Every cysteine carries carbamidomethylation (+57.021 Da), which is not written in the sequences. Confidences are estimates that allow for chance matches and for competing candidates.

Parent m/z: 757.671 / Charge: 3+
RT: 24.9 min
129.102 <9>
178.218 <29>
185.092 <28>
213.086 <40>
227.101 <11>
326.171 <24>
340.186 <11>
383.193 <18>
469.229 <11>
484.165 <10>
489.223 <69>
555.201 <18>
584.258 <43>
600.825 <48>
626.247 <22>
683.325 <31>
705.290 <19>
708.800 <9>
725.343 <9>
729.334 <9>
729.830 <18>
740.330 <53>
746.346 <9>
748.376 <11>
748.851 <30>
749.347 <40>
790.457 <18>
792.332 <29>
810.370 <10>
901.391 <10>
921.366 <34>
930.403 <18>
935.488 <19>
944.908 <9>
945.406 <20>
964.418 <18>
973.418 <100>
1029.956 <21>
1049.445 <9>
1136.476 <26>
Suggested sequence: DPLGSTQDHALSQESSEPGCR - 0.99
PTMs: only the fixed ones | Calculated mass: 2269.9870 Da | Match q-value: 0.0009 | Observed mass: 2269.991 Da | Residues whose order the peaks leave open: D1-P2, T6-D8, H9-L11, S16-E17, P18-R21
Fragment matches: a2 at 185.092, b2 at 213.086, internal-EP at 227.101, b3 at 326.171, b4 at 383.193, y4 at 489.223, y6 at 705.290, y13++ at 729.334, b14++ at 740.330, y7 at 792.332, y16++ at 901.391, y8 at 921.366, y17++ at 944.908, y17++ isotope at 945.406, y18-H2O++ at 964.418, y18++ at 973.418, y19++ at 1029.956, y9 at 1049.445, y10 at 1136.476

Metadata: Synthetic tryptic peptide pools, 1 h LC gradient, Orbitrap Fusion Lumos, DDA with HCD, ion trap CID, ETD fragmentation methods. Sample details: run type: standard; material: synthetic tryptic peptide pool. Fragmentation type: HCD. The sample consists of synthetic peptides.